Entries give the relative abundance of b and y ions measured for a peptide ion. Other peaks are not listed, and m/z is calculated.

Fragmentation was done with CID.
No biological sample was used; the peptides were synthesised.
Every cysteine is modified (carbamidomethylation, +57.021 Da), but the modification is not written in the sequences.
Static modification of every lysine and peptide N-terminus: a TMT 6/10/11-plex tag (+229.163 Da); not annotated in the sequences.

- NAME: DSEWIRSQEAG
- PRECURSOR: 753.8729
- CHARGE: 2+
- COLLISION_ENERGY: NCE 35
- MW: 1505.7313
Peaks
345.197	31 b1
404.178	4 y4
432.229	6 b2
491.210	2 y5
508.772	20 b6^2
538.262	6 y9^2
552.288	7 b7^2
561.272	37 b3
616.317	13 b8^2
647.311	11 y6
680.838	100 b9^2
716.357	43 b10^2
747.351	12 b4
760.395	6 y7
860.435	29 b5
946.474	31 y8
1016.536	5 b6
1075.517	8 y9
1103.568	1 b7
1162.549	41 y10
1231.627	1 b8

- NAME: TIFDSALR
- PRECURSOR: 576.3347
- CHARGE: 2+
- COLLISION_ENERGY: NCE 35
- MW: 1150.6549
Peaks
175.119	7 y1
288.203	1 y2
331.218	7 b1
359.240	1 y3
444.302	6 b2
446.272	100 y4
561.299	5 y5
591.370	3 b3
706.397	96 b4
708.367	11 y6
793.429	4 b5
821.452	8 y7
864.466	17 b6
977.551	15 b7

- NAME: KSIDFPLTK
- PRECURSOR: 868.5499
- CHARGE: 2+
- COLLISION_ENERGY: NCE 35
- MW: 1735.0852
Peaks
376.276	9 y1
451.789	4 b4^2
477.323	10 y2
525.323	1 b5^2
573.850	2 b6^2
587.428	15 b1
590.407	2 y3
630.392	2 b7^2
674.460	5 b2
680.916	1 b8^2
687.460	24 y4
787.544	6 b3
834.529	87 y5
902.571	100 b4
949.556	7 y6
1049.640	15 b5
1062.640	3 y7
1149.672	13 y8
1259.776	6 b7
1360.824	4 b8

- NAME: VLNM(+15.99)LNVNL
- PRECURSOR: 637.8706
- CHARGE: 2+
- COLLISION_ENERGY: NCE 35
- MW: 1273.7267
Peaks
246.145	33 y2
329.239	9 b1
345.213	10 y3
442.323	18 b2
459.256	9 y4
556.366	9 b3
572.340	90 y5
703.401	22 b4
719.376	3 y6
816.485	29 b5
833.419	6 y7
930.528	38 b6
946.503	3 y8
1029.596	100 b7
1143.639	1 b8

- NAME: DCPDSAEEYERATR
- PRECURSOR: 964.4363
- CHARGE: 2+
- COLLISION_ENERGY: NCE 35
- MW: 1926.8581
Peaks
345.197	5 b1
347.204	2 y3
503.305	4 y4
505.228	4 b2
606.286	15 y10^2
663.800	7 y11^2
712.326	1 y12^2
717.307	38 b4
791.338	2 b11^2
792.341	100 y13^2
795.411	5 y6
804.340	2 b5
875.377	2 b6
877.380	6 b13^2
924.453	6 y7
1004.419	6 b7
1133.462	7 b8
1211.565	24 y10
1296.525	1 b9
1423.645	2 y12
1425.568	5 b10
1583.675	3 y13
1753.754	1 b13

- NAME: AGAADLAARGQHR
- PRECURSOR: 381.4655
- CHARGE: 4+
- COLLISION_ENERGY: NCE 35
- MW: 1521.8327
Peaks
175.119	1 y1
265.816	2 y7^3
303.511	36 y8^3
327.183	4 y5^2
341.853	41 y9^3
358.229	4 b2
362.702	87 y6^2
365.532	17 y10^3
389.211	2 y11^3
398.220	100 y7^2
429.266	34 b3
454.762	46 y8^2
500.303	19 b4
512.276	43 y9^2
513.798	7 b9^2
547.794	3 y10^2
615.330	56 b5
728.414	3 b6

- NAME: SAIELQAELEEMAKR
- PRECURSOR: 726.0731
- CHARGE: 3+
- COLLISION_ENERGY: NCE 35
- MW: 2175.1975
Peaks
317.202	12 b1
367.731	21 y4^2
388.239	19 b2
432.252	21 y5^2
496.773	7 y6^2
501.323	29 b3
532.377	12 y2
553.315	62 y7^2
603.414	21 y3
617.837	10 y8^2
630.366	100 b4
653.355	21 y9^2
734.454	14 y4
743.450	31 b5
773.927	38 y11^2
838.448	38 y12^2
863.497	24 y5
871.509	38 b6
894.990	19 y13^2
930.509	43 y14^2
942.546	19 b7
992.540	36 y6
1001.550	88 b14^2
1071.588	36 b8
1105.624	14 y7
1184.672	5 b9
1234.666	10 y8
1305.703	10 y9
1313.715	10 b10
1433.762	5 y10
1442.758	5 b11